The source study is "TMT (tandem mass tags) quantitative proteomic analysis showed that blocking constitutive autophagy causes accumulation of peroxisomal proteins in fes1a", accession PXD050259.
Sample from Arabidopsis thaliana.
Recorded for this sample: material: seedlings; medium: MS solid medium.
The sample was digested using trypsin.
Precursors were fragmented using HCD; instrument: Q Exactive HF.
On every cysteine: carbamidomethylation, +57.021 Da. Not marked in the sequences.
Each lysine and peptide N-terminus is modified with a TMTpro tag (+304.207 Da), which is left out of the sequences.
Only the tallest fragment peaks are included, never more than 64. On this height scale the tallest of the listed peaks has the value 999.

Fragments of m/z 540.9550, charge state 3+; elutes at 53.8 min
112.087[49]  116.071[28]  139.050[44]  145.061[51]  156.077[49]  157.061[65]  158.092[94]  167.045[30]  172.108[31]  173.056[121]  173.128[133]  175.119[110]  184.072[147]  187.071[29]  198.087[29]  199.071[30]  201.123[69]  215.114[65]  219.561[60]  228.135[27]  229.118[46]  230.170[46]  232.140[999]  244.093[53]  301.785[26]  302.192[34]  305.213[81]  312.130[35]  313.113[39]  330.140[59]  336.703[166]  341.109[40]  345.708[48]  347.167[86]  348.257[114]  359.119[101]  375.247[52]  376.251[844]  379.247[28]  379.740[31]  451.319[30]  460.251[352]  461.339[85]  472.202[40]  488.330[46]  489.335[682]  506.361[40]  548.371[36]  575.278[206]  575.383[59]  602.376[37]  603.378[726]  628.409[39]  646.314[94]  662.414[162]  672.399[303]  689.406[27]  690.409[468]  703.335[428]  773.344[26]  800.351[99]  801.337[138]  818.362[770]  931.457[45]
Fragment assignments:
y1+ 175.12
y2+ 232.14
y3+ 347.17
y4+ 460.25
y5+ 575.28
y6+ 646.31
y7+ 703.34
y8+ 818.36
b1+ 376.25
b2+ 489.34
b3+ 603.38
b4+ 690.41
y1-NH3+ 158.09
y2-NH3+ 215.11
y3-NH3+ 330.14
y8-H2O+ 800.35
y8-NH3+ 801.34
b4-H2O+ 672.40
a1+ 348.26
a2+ 461.34
a3+ 575.38
a4+ 662.41
int N[+0.9840]G-CO 145.06
int N[+0.9840]G 173.06
int SL-CO 173.13
int AD 187.07
int SL 201.12
int IN 228.14
int LN[+0.9840] 229.12
int N[+0.9840]GA 244.09
int N[+0.9840]GAD 359.12
imm. R-NH3 112.09
whole tag 305.21
ID: AINSLN[+0.9840]GADLDGR, probability 0.99
Modified residues: deamidation on N6; Elemental formula: C61[13C]7H114N18[15N]2O25; Precursor error: -0.5 ppm; Matched intensity: 84%; Backbone bonds with an ion: 12 of 12; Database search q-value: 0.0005